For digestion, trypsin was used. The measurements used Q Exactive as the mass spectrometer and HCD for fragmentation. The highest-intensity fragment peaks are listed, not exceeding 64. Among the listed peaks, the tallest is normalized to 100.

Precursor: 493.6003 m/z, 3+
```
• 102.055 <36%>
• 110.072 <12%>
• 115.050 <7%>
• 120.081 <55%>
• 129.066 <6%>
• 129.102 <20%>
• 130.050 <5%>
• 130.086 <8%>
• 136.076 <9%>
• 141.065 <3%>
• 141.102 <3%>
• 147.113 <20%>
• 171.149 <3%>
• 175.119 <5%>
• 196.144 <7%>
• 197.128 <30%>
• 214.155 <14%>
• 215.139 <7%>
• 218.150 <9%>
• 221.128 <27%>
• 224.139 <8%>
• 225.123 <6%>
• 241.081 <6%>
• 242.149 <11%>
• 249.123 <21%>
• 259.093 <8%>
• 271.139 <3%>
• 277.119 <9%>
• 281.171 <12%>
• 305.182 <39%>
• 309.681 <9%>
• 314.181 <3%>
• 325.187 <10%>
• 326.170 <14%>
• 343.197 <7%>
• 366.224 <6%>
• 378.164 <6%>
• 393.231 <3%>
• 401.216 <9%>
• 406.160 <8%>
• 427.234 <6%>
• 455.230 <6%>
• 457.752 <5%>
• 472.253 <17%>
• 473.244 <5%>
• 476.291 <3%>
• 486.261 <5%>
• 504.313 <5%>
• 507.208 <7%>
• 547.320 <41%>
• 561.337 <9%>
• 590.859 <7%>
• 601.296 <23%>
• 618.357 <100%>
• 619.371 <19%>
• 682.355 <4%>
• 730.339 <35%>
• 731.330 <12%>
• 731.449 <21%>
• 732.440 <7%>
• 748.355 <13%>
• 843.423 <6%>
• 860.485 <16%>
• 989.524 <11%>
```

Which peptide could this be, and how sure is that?
QLTFEEIAK[GG]SAK
Conf.: 99%

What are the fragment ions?
y1 at 147.113; y2 at 218.150; y3 at 305.182; y4 at 547.320; y5 at 618.357; y5(2+) at 309.681; y6 at 731.449; y6(2+) at 366.224; y7 at 860.485; y8 at 989.524; b2 at 242.149; b3 at 343.197; b6 at 748.355; y1-18 at 129.102; y1-17 at 130.086; y8-18(2+) at 486.261; b2-18 at 224.139; b2-17 at 225.123; b3-18 at 325.187; b3-17 at 326.170; b4-18 at 472.253; b4-17 at 473.244; b5-18 at 601.296; b6-18 at 730.339; b6-17 at 731.330; b7-18 at 843.423; a2 at 214.155; internal LT-18 at 197.128; internal LT at 215.139; internal TF-28 at 221.128; internal EE-18 at 241.081; internal TF at 249.123; internal EE at 259.093; internal FE at 277.119; internal AK[GG] at 314.181; internal TFE at 378.164; internal AK[GG]S at 401.216; internal FEE at 406.160; internal TFEE at 507.208; immonium E at 102.055; immonium F at 120.081

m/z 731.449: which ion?
m/z 731.449: y6, the last 6 residues (IAKSAK), charge 1+.